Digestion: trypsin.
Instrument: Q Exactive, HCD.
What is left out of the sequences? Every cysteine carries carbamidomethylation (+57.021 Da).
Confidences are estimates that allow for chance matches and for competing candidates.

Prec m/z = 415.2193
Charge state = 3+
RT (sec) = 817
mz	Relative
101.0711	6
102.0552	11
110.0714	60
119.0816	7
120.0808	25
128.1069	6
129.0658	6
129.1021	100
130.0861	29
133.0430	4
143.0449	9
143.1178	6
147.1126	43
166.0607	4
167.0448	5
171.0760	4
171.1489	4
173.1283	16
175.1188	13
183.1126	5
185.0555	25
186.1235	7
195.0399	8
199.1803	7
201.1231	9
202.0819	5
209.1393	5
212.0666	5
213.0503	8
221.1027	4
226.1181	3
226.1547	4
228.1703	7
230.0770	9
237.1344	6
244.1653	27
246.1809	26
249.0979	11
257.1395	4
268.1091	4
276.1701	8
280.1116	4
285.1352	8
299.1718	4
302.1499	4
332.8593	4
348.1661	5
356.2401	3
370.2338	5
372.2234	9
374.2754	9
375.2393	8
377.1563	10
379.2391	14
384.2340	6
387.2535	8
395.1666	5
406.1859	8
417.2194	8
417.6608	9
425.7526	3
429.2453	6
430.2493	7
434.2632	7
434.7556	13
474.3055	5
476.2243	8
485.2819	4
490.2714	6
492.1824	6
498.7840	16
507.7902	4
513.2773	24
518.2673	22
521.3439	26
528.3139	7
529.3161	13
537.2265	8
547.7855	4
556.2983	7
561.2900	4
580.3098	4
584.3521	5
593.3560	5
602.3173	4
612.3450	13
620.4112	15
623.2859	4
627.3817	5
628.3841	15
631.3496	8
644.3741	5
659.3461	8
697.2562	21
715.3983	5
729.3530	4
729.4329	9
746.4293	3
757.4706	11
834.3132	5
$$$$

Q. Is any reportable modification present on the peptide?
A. Modifications to report: none.

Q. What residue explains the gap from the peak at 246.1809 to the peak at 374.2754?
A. The spacing comes out at 128.0945. That corresponds to lysine (K), residue mass 128.0950.

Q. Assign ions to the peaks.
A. 147.1126: y1, 246.1809: y2, 374.2754: y3, 521.3439: y4, 620.4112: y5, 757.4706: y6, 379.2391: y6++, 507.7902: y8++, 230.0770: b2, 129.1021: y1-H2O, 130.0861: y1-NH3, 228.1703: y2-H2O, 434.7556: y7-NH3++, 498.7840: y8-H2O++, 556.2983: y9-NH3++, 212.0666: b2-H2O, 213.0503: b2-NH3, 202.0819: a2, 375.2393: int VFK, 377.1563: int EQH-H2O, 395.1666: int EQH, 474.3055: int VFKV, 101.0711: Q immonium, 102.0552: E immonium, 110.0714: H immonium, 120.0808: F immonium

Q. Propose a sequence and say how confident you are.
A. DNEQHVFKVK (prob. 99%)
Likely co-fragmented peptide: RQVEVLTNQR [z=3] - 175.1188: y1, 384.2340: b3, 417.2194: y3, 513.2773: b4, 518.2673: y4, 612.3450: b5, 631.3496: y5